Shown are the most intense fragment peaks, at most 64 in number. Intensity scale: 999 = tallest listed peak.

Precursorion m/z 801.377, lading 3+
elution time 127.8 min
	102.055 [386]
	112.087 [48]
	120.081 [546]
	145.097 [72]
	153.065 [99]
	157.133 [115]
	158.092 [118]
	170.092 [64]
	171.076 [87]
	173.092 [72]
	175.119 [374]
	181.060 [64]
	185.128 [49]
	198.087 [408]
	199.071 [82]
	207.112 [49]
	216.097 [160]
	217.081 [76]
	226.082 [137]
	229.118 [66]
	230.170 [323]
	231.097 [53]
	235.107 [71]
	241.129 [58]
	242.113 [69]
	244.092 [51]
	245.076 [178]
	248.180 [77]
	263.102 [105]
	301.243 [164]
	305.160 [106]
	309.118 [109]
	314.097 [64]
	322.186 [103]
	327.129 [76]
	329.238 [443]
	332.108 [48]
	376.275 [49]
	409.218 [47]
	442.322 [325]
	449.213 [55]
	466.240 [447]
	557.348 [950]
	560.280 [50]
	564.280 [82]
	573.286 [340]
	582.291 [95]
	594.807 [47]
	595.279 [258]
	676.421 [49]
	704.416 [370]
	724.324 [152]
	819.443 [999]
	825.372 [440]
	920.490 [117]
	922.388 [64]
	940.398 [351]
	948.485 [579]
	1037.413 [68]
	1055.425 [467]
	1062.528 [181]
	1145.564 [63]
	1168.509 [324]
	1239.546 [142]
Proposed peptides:
1. [TMT6plex]-VIDFDENTALDDTEEGSFR, 99%
PTMs: a TMT 6/10/11-plex tag on the N-terminus; Molecular formula: C100[13C]4H157N24[15N]O40; Share of listed intensity explained: 89%; Bond coverage: 18 of 18; Protein: Reticulocalbin-2 (Rcn2, Q8BP92); Protein positions: 133-151; Species: Mus musculus; Observed mass: 2401.109 Da; Stretches of unproven order: none
Peaks accounted for:
	102.055 [386] imm. E
	112.087 [48] imm. R-17
	120.081 [546] imm. F
	145.097 [72] int. TA-28
	153.065 [99] unassigned
	157.133 [115] int. AL-28
	158.092 [118] y_1-17
	170.092 [64] unassigned
	171.076 [87] unassigned
	173.092 [72] int. TA
	175.119 [374] y_1
	181.060 [64] unassigned
	185.128 [49] int. AL
	198.087 [408] int. NT-18
	199.071 [82] int. DT-18
	207.112 [49] int. SF-28
	216.097 [160] int. NT
	217.081 [76] int. DT
	226.082 [137] int. EN-18
	229.118 [66] int. ID
	230.170 [323] cleaved tag
	231.097 [53] int. TE
	235.107 [71] int. SF
	241.129 [58] unassigned
	242.113 [69] unassigned
	244.092 [51] int. EN
	245.076 [178] int. DE
	248.180 [77] unassigned
	263.102 [105] int. DF
	301.243 [164] a_1
	305.160 [106] y_2-17
	309.118 [109] unassigned
	314.097 [64] int. DDT-18
	322.186 [103] y_2
	327.129 [76] unassigned
	329.238 [443] b_1
	332.108 [48] int. DDT
	376.275 [49] unassigned
	409.218 [47] y_3
	442.322 [325] b_2
	449.213 [55] y_4-17
	466.240 [447] y_4
	557.348 [950] b_3
	560.280 [50] unassigned
	564.280 [82] unassigned
	573.286 [340] unassigned
	582.291 [95] unassigned
	594.807 [47] unassigned
	595.279 [258] y_5
	676.421 [49] a_4
	704.416 [370] b_4
	724.324 [152] y_6
	819.443 [999] b_5
	825.372 [440] y_7
	920.490 [117] a_6
	922.388 [64] y_8-18
	940.398 [351] y_8
	948.485 [579] b_6
	1037.413 [68] y_9-18
	1055.425 [467] y_9
	1062.528 [181] b_7
	1145.564 [63] b_8-18
	1168.509 [324] y_10
	1239.546 [142] y_11

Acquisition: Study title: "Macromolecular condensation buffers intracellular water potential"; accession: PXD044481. The sample analysed here came from Mus musculus. Primary mouse lung fibroblasts were adapted for two weeks to different temperatures and medium osmolarities to study proteome and phosphoproteome adaptation to changes in water potential. Ten samples (five conditions in duplicate) were TMT-labelled, pooled and fractionated. The sample: material: primary lung fibroblasts; tmt channels: control, hypoosmotic, hyperosmotic, low temperature, high temperature (duplicates) mixed in one run. Proteolysis was carried out with trypsin. Instrument = Q Exactive; fragmentation = HCD.